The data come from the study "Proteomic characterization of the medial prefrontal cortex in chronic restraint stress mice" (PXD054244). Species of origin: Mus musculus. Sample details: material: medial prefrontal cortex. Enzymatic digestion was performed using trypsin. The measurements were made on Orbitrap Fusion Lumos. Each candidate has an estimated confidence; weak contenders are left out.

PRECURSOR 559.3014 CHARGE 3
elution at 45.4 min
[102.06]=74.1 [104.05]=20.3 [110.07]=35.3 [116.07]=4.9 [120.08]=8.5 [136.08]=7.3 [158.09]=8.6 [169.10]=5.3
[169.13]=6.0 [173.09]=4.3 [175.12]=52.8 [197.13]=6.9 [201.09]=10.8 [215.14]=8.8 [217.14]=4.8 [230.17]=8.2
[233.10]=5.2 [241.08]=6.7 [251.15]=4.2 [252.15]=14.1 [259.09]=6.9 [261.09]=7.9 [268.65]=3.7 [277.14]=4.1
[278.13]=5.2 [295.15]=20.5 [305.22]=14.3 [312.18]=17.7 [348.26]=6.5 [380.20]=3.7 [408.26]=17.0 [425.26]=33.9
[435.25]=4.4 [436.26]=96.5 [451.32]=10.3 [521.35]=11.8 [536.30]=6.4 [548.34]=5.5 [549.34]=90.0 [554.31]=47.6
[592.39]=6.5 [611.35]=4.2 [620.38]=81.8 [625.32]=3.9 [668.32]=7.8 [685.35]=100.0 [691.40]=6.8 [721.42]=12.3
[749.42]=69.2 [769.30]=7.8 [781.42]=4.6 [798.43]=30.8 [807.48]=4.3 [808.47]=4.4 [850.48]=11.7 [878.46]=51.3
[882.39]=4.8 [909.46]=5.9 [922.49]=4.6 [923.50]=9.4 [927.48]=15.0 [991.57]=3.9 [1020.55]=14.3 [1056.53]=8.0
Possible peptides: {"(tmtpro)-MIAEEIMEIHR": "very high, 99%"}
Chemical formula: C66[13C]7H123N17[15N]2O21S2; Error: +3.9 ppm; Matched intensity: 83%; Backbone bonds with an ion: 10 of 10; From protein: Basic helix-loop-helix ARNT-like protein 1 (Bmal1, Q9WTL8); Residues: 504-514; Species: Mus musculus; Precursor neutral mass: 1674.882 Da
Ion assignments: 175.12 (y(1) +R) | 312.18 (y(2) +H) | 425.26 (y(3) +I) | 554.31 (y(4) +E) | 685.35 (y(5) +M) | 798.43 (y(6) +I) | 927.48 (y(7) +E) | 1056.53 (y(8) +E) | 436.26 (b(1) +(tmtpro)-M) | 549.34 (b(2) +I) | 620.38 (b(3) +A) | 749.42 (b(4) +E) | 878.46 (b(5) +E) | 158.09 (y(1)-NH3) | 295.15 (y(2)-NH3) | 536.30 (y(4)-H2O) | 268.65 (y(4)-H2O++) | 668.32 (y(5)-NH3) | 909.46 (y(7)-H2O) | 408.26 (a(1)) | 521.35 (a(2)) | 592.39 (a(3)) | 721.42 (a(4)) | 173.09 (int AE-CO) | 201.09 (int AE) | 233.10 (int ME-CO) | 241.08 (int EE-H2O) | 251.15 (int IH) | 259.09 (int EE) | 261.09 (int ME) | 102.06 (E immonium) | 104.05 (M immonium) | 110.07 (H immonium) | 305.22 (tag ion)